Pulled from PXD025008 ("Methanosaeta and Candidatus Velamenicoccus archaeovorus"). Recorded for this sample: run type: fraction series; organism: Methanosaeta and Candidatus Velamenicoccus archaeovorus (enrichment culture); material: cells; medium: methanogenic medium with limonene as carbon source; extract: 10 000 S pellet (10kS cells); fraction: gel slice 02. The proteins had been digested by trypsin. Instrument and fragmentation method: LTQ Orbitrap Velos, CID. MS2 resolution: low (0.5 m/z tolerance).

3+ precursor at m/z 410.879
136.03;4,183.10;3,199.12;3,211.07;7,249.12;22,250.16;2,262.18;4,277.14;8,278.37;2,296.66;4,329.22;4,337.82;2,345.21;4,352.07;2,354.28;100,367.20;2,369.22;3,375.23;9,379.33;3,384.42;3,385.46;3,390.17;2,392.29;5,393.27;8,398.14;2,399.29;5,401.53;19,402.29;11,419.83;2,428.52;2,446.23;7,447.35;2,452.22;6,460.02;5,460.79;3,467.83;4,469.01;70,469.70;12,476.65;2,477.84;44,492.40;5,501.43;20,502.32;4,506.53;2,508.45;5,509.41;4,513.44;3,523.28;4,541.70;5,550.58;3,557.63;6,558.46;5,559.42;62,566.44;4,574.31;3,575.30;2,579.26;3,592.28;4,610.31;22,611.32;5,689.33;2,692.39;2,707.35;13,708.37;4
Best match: LYQHDQALSR, 99%
Modifications: none
Calculated monoisotopic mass: 1229.6153 Da
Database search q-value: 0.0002
Measured neutral mass: 1229.615 Da
Identified fragments: 136.03 immonium Y; 249.12 a2; 262.18 y2; 277.14 b2; 375.23 y3; 446.23 y4; 447.35 y4 13C; 469.01 y8-18(2+); 477.84 y8(2+); 559.42 y9(2+); 574.31 y5; 689.33 y6